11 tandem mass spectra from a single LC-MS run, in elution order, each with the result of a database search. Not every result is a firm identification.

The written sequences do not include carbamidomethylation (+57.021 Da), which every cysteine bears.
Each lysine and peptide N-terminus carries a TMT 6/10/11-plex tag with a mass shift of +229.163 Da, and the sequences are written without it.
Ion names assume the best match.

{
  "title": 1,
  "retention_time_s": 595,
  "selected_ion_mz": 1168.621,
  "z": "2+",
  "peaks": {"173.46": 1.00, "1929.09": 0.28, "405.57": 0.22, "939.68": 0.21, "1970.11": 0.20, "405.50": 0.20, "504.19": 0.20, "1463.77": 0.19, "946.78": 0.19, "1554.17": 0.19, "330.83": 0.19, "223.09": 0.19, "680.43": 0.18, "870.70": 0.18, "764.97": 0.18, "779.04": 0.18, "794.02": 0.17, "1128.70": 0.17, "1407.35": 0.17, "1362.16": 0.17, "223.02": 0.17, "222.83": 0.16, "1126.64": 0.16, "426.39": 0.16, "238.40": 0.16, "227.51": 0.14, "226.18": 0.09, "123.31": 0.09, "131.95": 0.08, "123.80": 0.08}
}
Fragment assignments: none
Assignment: no confident match

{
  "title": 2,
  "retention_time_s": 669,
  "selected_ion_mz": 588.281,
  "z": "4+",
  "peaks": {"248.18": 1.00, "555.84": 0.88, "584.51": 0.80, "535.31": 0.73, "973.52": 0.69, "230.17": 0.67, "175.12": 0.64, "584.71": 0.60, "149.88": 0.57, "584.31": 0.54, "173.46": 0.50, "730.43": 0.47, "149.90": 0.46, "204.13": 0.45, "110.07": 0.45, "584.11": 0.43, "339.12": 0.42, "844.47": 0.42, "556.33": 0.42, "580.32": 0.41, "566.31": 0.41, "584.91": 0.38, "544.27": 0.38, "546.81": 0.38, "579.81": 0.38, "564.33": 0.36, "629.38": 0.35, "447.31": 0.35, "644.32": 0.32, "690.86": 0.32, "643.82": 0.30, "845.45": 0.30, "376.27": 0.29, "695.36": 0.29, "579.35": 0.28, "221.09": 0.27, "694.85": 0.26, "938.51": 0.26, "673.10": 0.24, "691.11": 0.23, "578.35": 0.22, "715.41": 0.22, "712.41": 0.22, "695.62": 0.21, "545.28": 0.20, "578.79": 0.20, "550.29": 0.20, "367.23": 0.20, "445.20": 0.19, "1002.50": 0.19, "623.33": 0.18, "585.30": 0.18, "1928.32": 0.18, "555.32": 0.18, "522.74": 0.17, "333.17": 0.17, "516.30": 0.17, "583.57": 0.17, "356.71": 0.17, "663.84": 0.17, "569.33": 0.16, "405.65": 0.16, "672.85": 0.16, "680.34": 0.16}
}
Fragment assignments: none
Assignment: unknown

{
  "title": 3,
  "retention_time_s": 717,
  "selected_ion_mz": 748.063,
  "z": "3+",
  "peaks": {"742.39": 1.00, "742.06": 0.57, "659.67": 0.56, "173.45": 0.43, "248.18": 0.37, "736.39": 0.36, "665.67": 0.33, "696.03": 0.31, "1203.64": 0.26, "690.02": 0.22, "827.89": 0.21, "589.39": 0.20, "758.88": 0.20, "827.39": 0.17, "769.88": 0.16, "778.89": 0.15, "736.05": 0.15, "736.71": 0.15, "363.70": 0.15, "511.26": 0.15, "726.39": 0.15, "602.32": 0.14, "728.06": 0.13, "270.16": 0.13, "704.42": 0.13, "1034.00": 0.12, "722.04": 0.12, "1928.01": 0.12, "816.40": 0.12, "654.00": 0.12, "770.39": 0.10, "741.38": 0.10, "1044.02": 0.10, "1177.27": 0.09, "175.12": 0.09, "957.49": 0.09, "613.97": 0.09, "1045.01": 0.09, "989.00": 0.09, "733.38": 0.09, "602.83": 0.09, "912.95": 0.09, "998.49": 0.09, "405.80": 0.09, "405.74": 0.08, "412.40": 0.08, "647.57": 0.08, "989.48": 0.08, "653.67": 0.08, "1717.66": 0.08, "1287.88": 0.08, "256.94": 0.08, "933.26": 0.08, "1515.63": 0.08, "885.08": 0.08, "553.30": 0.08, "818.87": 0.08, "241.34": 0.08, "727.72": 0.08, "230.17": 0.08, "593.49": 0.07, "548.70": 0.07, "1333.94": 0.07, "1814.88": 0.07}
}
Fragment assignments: none
Assignment: unidentified

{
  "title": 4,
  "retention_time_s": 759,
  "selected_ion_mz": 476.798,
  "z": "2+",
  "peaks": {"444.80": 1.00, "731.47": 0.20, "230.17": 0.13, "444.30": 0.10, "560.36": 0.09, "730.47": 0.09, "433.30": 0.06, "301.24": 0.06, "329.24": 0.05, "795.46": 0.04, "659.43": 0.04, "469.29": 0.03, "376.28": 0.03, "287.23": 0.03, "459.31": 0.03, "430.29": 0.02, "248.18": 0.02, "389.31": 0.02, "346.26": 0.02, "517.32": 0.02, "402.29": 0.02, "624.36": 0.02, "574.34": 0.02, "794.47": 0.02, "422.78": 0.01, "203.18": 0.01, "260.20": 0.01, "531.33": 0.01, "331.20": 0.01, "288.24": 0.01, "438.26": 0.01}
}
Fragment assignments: intact tag (230.17), b2+ (438.26), y4+ (444.30)
Assignment: AHAIVGR (prob. 35%)

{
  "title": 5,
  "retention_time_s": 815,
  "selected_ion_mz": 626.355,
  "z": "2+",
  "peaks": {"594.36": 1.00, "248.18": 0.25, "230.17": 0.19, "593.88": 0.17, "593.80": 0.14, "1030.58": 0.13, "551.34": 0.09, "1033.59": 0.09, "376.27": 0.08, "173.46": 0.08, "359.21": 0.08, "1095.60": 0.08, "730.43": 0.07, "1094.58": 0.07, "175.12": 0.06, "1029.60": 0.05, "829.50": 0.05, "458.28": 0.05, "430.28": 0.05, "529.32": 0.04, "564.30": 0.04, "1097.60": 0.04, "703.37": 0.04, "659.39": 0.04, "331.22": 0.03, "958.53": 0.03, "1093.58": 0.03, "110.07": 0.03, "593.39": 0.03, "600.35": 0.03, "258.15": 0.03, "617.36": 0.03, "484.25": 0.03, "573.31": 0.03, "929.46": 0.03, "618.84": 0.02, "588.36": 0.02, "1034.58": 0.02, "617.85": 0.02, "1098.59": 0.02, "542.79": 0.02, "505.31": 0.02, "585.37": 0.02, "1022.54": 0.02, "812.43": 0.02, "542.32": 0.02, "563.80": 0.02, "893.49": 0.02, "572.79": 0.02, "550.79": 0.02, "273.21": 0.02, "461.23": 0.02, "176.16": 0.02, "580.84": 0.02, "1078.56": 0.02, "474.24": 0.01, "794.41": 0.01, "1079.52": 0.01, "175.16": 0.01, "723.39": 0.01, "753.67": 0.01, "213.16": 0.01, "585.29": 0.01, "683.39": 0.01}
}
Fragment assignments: intact tag (230.17), a1+ (331.22), b1+ (359.21), y1+ (376.27), a2+ (430.28), b2+ (458.28), y2+ (505.31), b3+ (529.32), y3-CH4SO+ (588.36), prec-CH4SO++ (594.36), b4+ (600.35), prec-NH3++ (617.85), y4-CH4SO+ (659.39), b5-CH4SO+ (683.39), y4+ (723.39), y5-CH4SO+ (730.43), y5+ (794.41), b6-CH4SO+ (812.43), y6-CH4SO+ (829.50), y6+ (893.49)
Assignment: EVAAM(ox)EK (prob. 85%)

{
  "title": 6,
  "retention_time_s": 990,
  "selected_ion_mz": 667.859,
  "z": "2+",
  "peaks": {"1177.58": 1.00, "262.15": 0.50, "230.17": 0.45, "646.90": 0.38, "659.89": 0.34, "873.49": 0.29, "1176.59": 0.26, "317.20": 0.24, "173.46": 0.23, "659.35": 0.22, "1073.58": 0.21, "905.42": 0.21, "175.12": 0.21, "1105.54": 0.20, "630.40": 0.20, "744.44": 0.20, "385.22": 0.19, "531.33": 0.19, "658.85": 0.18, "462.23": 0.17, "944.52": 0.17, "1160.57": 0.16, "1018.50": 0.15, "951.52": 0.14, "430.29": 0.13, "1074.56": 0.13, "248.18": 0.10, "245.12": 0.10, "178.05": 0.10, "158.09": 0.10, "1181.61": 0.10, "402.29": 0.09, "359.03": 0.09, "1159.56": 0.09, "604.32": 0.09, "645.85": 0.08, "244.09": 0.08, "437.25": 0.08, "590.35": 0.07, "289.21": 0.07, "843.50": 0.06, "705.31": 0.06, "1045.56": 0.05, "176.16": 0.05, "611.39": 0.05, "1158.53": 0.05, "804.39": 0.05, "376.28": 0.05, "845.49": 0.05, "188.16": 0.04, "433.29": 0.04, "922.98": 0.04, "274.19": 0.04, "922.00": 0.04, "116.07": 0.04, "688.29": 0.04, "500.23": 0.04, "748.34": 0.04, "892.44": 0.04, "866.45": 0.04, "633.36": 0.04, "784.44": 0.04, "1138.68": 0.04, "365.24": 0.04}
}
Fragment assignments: none
Assignment: not identified

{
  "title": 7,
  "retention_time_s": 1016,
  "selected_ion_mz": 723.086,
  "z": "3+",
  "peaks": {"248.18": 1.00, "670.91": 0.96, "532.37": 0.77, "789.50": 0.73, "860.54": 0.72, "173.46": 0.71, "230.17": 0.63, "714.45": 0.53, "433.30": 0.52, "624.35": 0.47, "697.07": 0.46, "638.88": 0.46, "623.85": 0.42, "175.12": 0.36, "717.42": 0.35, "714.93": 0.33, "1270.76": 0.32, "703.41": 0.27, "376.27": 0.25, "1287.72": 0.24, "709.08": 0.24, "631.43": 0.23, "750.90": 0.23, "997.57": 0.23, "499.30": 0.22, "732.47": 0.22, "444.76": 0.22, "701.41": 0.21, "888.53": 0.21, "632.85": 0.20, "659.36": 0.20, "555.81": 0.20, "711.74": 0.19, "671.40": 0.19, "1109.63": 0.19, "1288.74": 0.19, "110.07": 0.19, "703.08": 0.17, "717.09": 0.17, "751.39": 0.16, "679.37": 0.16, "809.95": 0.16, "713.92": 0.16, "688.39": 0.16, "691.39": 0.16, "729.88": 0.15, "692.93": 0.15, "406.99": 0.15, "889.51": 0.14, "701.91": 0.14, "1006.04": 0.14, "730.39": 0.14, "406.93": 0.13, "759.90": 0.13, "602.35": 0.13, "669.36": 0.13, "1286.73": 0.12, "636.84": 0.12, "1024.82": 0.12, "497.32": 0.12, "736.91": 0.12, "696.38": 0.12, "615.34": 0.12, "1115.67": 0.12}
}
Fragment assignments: none
Assignment: unknown

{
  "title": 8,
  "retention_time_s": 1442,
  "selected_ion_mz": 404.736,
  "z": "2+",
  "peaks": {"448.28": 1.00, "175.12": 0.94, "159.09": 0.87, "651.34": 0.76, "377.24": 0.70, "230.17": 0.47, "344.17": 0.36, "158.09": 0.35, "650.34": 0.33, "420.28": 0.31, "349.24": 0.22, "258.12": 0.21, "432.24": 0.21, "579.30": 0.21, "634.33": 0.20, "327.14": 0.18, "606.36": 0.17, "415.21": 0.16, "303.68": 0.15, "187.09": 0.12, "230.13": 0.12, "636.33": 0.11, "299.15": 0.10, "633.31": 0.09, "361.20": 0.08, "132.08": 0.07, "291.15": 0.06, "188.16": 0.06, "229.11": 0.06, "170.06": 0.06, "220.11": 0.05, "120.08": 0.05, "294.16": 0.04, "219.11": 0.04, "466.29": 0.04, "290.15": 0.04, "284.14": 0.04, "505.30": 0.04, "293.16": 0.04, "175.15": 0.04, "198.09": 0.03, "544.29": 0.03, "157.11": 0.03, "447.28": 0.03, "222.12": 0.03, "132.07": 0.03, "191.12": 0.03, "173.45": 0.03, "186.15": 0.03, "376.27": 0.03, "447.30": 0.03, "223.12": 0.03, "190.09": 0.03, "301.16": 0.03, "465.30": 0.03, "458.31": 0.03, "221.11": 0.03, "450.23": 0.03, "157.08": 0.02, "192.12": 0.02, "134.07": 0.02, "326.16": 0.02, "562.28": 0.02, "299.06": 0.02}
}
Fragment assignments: none
Assignment: no peptide assigned

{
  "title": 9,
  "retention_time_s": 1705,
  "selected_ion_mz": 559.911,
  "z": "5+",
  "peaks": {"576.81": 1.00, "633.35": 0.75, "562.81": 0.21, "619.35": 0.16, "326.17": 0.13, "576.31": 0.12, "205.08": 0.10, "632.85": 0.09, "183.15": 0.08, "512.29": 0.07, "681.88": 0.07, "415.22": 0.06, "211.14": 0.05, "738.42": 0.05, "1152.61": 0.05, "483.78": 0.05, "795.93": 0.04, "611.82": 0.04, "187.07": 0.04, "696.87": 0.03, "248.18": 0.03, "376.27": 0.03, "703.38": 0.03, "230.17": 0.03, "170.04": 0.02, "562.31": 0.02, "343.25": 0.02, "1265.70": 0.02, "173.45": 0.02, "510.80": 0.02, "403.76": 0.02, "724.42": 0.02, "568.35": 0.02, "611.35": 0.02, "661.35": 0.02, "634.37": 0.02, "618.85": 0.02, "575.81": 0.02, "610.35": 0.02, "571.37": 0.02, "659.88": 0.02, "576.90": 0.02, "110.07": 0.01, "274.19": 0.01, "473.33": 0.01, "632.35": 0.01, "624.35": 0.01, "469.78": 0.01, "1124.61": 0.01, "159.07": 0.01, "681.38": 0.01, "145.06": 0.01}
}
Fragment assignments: none
Assignment: not identified

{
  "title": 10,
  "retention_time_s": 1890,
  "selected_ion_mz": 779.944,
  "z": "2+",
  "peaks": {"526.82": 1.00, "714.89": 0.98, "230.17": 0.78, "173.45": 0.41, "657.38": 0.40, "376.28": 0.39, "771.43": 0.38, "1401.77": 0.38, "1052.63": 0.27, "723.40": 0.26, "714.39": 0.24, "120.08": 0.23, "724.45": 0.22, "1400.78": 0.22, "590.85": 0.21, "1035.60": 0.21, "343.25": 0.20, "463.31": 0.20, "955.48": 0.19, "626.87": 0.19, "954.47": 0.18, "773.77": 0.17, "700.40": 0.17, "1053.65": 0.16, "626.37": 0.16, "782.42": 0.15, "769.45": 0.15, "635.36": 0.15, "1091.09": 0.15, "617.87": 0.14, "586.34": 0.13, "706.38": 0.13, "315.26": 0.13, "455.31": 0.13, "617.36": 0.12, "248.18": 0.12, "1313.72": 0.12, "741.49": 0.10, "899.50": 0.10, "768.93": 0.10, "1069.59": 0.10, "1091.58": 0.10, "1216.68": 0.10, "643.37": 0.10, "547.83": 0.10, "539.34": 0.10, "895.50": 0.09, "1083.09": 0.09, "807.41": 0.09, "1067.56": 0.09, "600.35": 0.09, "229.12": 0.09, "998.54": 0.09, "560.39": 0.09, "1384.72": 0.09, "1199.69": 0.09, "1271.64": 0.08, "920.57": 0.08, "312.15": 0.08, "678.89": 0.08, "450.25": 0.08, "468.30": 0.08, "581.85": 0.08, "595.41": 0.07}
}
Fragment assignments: Imm-F (120.08), y2-NH3+ (229.12), intact tag (230.17), internal PVD (312.15), a1+ (315.26), b1+ (343.25), b7++ (526.82), b3-NH3+ (595.41), b8++ (600.35), b9++ (657.38), b10++ (714.39), b4-NH3+ (724.45), b4+ (741.49), prec-NH3++ (771.43), b6-NH3+ (920.57), b7-NH3+ (1035.60), b7+ (1052.63), b8+ (1199.69), b9+ (1313.72)
Assignment: LLREPVDFNNL (prob. 55%)

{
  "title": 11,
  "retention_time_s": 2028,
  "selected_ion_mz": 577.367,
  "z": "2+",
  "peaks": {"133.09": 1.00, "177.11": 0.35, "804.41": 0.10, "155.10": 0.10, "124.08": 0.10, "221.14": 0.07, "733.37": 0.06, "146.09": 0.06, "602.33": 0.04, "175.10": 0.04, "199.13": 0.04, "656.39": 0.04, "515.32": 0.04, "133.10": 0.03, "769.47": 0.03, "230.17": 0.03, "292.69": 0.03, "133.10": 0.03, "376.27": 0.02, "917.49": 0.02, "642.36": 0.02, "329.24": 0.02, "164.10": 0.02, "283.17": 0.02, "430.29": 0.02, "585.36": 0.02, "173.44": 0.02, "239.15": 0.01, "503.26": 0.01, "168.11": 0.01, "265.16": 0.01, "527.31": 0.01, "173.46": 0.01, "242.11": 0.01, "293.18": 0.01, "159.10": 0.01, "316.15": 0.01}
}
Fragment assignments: none
Assignment: no peptide assigned

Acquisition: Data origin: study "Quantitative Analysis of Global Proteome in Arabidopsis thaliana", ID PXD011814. Source species: Arabidopsis thaliana. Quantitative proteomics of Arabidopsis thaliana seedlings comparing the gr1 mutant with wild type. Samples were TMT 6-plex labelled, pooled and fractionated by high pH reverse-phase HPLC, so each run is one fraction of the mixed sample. Recorded for this sample: material: seedling. The sample was digested using trypsin. The peptide ions were fragmented by HCD; the mass spectrometer was Q Exactive.